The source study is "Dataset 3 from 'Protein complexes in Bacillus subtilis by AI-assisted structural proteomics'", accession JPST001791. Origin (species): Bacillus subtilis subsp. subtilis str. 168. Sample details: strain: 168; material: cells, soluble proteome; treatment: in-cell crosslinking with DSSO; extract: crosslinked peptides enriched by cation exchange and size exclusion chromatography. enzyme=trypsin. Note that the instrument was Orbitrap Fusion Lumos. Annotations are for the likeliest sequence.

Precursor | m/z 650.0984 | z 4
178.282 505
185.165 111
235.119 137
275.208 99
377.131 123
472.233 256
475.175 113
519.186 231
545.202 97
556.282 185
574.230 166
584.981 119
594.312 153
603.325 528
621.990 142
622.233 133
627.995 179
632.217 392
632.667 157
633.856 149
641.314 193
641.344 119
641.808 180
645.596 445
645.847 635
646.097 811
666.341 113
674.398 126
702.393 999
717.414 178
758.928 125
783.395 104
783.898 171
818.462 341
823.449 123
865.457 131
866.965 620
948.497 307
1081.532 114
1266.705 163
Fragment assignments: [(702.39, "b6"), (646.10, "parent-NH3++++ iso1"), (645.85, "parent-NH3++++"), (866.97, "y15++"), (603.33, "b5"), (645.60, "parent-H2O++++"), (818.46, "y7"), (948.50, "y16++"), (556.28, "b14+++"), (717.41, "y6"), (783.90, "b13++ iso1"), (1266.71, "y11"), (632.67, "y16+++"), (633.86, "y11++"), (235.12, "internal HP"), (865.46, "b7"), (674.40, "a6"), (758.93, "y13++"), (823.45, "y14++"), (1081.53, "b9"), (666.34, "b11++"), (783.40, "b13++"), (275.21, "y2")]
Putative IDs:
1. IREFGVYSELHPHTLTAEEIKK: 99%
PTMs: none
Molecular formula: C118H185N31O35
Theoretical neutral mass: 2596.3649 Da
Bonds covered: 11 of 21
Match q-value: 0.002
Protein's organism: Bacillus subtilis
Precursor neutral mass: 2596.364 Da